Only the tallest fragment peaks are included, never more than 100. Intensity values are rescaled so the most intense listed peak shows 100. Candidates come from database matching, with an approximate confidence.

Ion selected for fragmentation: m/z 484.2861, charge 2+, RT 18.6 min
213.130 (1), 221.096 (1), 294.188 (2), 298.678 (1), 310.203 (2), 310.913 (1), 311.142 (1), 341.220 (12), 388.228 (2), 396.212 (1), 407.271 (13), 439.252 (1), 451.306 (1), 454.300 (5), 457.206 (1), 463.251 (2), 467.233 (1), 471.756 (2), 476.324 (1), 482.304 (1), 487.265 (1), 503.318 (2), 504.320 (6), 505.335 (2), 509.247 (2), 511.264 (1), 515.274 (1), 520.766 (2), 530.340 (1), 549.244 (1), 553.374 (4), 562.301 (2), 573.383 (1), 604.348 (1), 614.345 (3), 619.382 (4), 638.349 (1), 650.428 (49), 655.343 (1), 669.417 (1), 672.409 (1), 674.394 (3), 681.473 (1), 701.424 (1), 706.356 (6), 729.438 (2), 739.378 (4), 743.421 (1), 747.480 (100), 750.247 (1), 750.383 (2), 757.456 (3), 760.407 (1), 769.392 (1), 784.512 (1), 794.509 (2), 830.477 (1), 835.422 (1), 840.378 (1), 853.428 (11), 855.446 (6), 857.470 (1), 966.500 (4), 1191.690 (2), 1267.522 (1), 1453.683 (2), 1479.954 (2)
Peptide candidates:
* GYPPVIPPK [confident]
PTMs: none
Formula: C48H74N10O11
Theoretical neutral mass: 966.5539 Da
Precursor error: +3.9 ppm
Intensity explained: 58%
Cleavages seen: 5 of 8
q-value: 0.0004
Organism: Phytophthora nicotianae
Fragment annotation: 341.220: y3; 454.300: y4; 553.374: y5; 650.428: y6; 747.480: y7; 221.096: b2; 504.320: internal PPVIP

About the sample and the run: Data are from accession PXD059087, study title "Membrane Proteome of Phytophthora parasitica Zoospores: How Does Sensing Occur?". The biological material was derived from Phytophthora nicotianae. Experimental condition: material: zoospore flagella membrane fraction; time: zoospore stage; medium: V8 liquid medium, then 2% water agar for 7 days, zoospores released in water; extract: membrane-enriched (Mem-PER), SDS-PAGE gel band in-gel tryptic digest. Digest: trypsin. Measurements were performed with timsTOF Pro as the instrument.